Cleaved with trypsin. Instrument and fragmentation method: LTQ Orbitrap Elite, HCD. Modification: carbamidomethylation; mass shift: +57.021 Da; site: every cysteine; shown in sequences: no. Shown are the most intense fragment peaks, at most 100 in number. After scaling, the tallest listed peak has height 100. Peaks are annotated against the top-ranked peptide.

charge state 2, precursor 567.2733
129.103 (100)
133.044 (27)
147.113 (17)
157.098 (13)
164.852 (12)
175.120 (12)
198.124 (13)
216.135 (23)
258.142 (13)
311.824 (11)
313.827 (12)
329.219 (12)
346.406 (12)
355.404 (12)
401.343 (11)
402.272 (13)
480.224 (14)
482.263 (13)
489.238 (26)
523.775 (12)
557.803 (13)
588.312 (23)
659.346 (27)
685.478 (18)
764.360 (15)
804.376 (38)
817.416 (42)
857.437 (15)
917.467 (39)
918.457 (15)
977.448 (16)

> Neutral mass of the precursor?
In daltons, 1132.532, from (m/z − 1.00728) × 2.

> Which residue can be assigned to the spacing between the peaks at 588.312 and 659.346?
gap=71.034; residue=alanine (A); residue mass=71.037

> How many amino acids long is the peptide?
It has 11 residues.

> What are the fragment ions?
175.120 y1 +R | 489.238 y4 +AEN | 588.312 y5 +V | 659.346 y6 +A | 817.416 y8 +GT | 977.448 y9 +C | 157.098 b2 +GV | 480.224 y9-H2O^2 | 129.103 a2 | 133.044 imm. C(cam)

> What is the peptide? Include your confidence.
GVCGTAVAENR - 0.99